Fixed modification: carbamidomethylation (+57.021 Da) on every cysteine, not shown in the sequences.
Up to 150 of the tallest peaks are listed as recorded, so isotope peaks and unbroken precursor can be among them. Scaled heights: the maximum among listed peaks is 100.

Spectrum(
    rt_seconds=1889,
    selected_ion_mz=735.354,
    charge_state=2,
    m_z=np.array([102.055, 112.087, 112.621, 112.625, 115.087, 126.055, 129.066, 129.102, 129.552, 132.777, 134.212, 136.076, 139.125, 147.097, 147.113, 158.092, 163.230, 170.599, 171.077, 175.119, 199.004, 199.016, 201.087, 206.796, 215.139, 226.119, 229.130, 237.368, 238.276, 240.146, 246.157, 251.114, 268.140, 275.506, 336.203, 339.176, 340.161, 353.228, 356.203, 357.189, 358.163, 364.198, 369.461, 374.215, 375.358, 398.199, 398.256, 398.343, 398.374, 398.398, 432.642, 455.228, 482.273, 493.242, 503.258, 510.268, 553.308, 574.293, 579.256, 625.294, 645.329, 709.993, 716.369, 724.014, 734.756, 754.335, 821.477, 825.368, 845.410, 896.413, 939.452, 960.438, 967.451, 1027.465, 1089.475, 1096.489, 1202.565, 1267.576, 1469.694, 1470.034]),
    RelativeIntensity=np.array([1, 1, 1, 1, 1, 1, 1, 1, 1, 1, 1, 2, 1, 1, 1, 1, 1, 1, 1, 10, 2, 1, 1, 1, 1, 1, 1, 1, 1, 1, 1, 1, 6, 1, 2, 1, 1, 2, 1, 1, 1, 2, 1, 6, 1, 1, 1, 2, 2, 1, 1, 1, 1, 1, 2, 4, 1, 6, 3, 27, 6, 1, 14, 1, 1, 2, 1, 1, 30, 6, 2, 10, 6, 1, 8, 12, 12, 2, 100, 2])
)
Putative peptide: (-17.03)-QRIEDEAAAEQAR
Estimated confidence: very strong, 99%
Modified residues: cyclisation to pyroglutamate on the N-terminus
Molecular formula: C59H96N20O24
Calculated mass: 1468.6906 Da
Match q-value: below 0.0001
Precursor neutral mass: 1468.693 Da
Order taken from the database: Q1-R2
Fragment annotation:
- 175.119: y1
- 246.157: y2
- 374.215: y3
- 503.258: y4
- 574.293: y5
- 645.329: y6
- 716.369: y7
- 845.410: y8
- 960.438: y9
- 1089.475: y10
- 1202.565: y11
- 268.140: b2
- 510.268: b4
- 625.294: b5
- 754.335: b6
- 825.368: b7
- 896.413: b8
- 967.451: b9
- 1096.489: b10
- 158.092: y1-NH3
- 229.130: y2-NH3
- 356.203: y3-H2O
- 357.189: y3-NH3
- 251.114: b2-NH3
- 364.198: b3-NH3
- 493.242: b4-NH3
- 240.146: a2
- 353.228: a3
- 482.273: a4
- 939.452: a9
- 1469.694: p
- 201.087: int. EA
- 358.163: int. IED
- 102.055: immonium E
- 112.087: immonium R-NH3

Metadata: The sample under study is from Schistosoma mansoni. Recorded for this sample: material: esophageal fragment; time: adult, 45 days after mouse infection. The proteins had been digested by trypsin.